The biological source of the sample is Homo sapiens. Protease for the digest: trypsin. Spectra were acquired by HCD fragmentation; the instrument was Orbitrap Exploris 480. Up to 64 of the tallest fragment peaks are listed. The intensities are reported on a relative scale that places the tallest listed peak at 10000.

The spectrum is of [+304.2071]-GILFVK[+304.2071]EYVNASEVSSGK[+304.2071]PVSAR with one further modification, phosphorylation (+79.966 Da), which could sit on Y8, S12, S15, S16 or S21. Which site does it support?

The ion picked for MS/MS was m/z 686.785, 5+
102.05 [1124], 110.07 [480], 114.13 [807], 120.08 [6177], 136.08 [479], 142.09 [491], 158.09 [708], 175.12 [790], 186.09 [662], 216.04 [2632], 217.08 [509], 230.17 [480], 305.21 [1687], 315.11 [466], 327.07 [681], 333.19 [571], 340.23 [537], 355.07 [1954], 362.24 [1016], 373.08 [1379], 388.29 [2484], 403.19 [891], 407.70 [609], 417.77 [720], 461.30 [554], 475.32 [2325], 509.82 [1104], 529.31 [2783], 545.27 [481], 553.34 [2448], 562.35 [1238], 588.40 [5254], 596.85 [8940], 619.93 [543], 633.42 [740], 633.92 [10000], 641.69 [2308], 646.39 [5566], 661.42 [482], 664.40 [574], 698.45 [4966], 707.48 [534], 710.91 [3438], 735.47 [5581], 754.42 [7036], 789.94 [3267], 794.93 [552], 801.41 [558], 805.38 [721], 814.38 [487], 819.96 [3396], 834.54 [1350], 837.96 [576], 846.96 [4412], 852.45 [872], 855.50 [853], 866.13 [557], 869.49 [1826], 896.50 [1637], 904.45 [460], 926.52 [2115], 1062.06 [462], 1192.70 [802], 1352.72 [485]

The modification resides on Y8; written in full, [+304.2071]-GILFVK[+304.2071]EY[+79.9663]VNASEVSSGK[+304.2071]PVSAR. The fragment evidence, y12(2+) at 754.42, b8(2+) at 819.96 and y14(2+) at 846.96, agrees with Y8 but not with S12. y9(2+) at 596.85, y10(2+) at 646.39 and y12(2+) at 754.42 will fit Y8 but will not fit S15. Evidence: y9(2+) at 596.85, y10(2+) at 646.39 and y12(2+) at 754.42. Fits Y8. Does not fit S16.

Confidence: 99%
Marked peaks: 102.05 = imm E, 120.08 = imm F, 136.08 = imm Y, 158.09 = y1-NH3, 175.12 = y1, 186.09 = internal NA, 216.04 = imm Y(ph), 217.08 = internal SE, 305.21 = tag ion, 333.19 = y3, 355.07 = internal EY[+79.9663]-H2O, 362.24 = b1, 373.08 = internal EY[+79.9663], 475.32 = b2, 509.82 = y7(2+), 529.31 = y5, 553.34 = y8(2+), 562.35 = internal K[+304.2071]E, 588.40 = b3, 596.85 = y9(2+), 633.92 = b6(2+), 646.39 = y10(2+), 661.42 = internal VK[+304.2071]E, 664.40 = internal SSGK[+304.2071], 698.45 = b7(2+), 707.48 = a4, 710.91 = y11(2+), 735.47 = b4, 754.42 = y12(2+), 789.94 = y13(2+), 805.38 = internal K[+304.2071]EY[+79.9663], 819.96 = b8(2+), 834.54 = b5, 837.96 = y14-H2O(2+), 846.96 = y14(2+), 866.13 = y18(3+), 869.49 = b9(2+), 896.50 = y15(2+), 904.45 = internal VK[+304.2071]EY[+79.9663], 926.52 = b10(2+), 1192.70 = y9